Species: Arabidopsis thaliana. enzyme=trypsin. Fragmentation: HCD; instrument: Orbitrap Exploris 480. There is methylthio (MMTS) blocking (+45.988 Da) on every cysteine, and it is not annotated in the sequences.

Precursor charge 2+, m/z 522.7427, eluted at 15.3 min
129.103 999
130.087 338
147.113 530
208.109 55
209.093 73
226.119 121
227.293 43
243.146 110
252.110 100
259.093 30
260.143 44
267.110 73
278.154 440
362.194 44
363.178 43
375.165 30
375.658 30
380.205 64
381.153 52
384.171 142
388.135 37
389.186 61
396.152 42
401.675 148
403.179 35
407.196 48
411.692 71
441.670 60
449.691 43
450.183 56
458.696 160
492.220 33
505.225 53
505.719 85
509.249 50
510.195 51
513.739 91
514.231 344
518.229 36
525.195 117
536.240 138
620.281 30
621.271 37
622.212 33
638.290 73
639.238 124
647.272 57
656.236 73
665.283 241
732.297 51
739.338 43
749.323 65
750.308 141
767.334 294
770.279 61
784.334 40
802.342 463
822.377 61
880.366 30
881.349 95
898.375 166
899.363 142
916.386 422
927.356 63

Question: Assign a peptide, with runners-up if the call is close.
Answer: KNHEEEMK 99%

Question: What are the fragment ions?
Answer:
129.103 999 [y1-H2O]
130.087 338 [y1-NH3]
147.113 530 [y1]
208.109 55 [?]
209.093 73 [?]
226.119 121 [b2-NH3]
227.293 43 [?]
243.146 110 [b2]
252.110 100 [internal NH]
259.093 30 [internal EE]
260.143 44 [y2-H2O]
267.110 73 [internal HE]
278.154 440 [y2]
362.194 44 [b3-H2O]
363.178 43 [b3-NH3]
375.165 30 [b6-H2O^2+]
375.658 30 [b6-NH3^2+]
380.205 64 [b3]
381.153 52 [internal NHE]
384.171 142 [b6^2+]
388.135 37 [internal EEE]
389.186 61 [y3-H2O]
396.152 42 [internal HEE]
401.675 148 [y6^2+]
403.179 35 [?]
407.196 48 [y3]
411.692 71 [?]
441.670 60 [?]
449.691 43 [b7^2+]
450.183 56 [y7-NH3^2+]
458.696 160 [y7^2+]
492.220 33 [b4-NH3]
505.225 53 [?]
505.719 85 [?]
509.249 50 [b4]
510.195 51 [internal NHEE]
513.739 91 [precursor-H2O^2+]
514.231 344 [precursor-NH3^2+]
518.229 36 [y4-H2O]
525.195 117 [internal HEEE]
536.240 138 [y4]
620.281 30 [b5-H2O]
621.271 37 [b5-NH3]
622.212 33 [?]
638.290 73 [b5]
639.238 124 [?]
647.272 57 [y5-H2O]
656.236 73 [?]
665.283 241 [y5]
732.297 51 [?]
739.338 43 [a6]
749.323 65 [b6-H2O]
750.308 141 [b6-NH3]
767.334 294 [b6]
770.279 61 [?]
784.334 40 [y6-H2O]
802.342 463 [y6]
822.377 61 [?]
880.366 30 [b7-H2O]
881.349 95 [b7-NH3]
898.375 166 [b7]
899.363 142 [y7-NH3]
916.386 422 [y7]
927.356 63 [?]